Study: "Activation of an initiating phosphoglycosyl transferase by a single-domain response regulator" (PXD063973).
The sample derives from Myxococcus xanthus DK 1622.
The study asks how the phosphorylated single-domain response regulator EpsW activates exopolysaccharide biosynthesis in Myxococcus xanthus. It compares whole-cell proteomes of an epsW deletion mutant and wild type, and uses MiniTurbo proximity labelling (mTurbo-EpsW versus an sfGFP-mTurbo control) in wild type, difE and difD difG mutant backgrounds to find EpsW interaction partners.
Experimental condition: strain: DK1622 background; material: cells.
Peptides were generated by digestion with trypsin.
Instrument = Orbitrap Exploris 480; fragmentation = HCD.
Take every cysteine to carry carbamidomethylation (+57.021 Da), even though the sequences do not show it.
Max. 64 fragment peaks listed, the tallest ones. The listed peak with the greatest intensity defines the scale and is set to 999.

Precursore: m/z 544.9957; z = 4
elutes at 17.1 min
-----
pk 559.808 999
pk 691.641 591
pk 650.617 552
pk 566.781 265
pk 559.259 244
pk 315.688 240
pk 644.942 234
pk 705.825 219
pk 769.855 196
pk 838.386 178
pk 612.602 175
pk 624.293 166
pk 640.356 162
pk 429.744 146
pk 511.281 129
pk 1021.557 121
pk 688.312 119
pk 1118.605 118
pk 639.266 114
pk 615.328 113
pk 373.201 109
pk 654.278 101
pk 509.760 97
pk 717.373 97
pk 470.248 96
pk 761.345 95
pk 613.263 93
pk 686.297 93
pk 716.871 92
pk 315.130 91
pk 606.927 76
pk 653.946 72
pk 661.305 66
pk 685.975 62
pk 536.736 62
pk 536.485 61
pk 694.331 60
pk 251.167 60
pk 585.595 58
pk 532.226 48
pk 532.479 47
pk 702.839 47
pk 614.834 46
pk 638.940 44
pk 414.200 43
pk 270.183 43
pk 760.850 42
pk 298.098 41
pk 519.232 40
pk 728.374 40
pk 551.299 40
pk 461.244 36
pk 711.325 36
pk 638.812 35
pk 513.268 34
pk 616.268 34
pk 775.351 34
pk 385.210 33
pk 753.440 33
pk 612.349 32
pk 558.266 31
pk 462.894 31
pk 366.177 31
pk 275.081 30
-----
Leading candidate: NLNCHQYDNCLDEAVRR
Match probability: 0.99
Elemental formula: C87H137N31O31S2; Theoretical neutral mass: 2175.9538 Da; Error: -0.1 ppm; Intensity explained: 42%; Bonds covered: 13 of 16; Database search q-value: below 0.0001; Organism: Myxococcus xanthus; Measured neutral mass: 2175.954 Da; Stretches of unproven order: A14-R17
Identified fragments: y4^2 (251.17); internal-NC (275.08); internal-CH (298.10); y5^2 (315.69); y6^2 (373.20); y7^2 (429.74); y8^2 (509.76); y9-17^2 (558.27); y13^3 (559.26); y9^2 (566.78); y14^3 (612.60); y10^2 (624.29); b5 (639.27); y15^3 (650.62); y16^3 (688.31); y11^2 (705.83); y6-17 (728.37); y12-18^2 (760.85); y12-17^2 (761.35); y12^2 (769.86); y13^2 (838.39)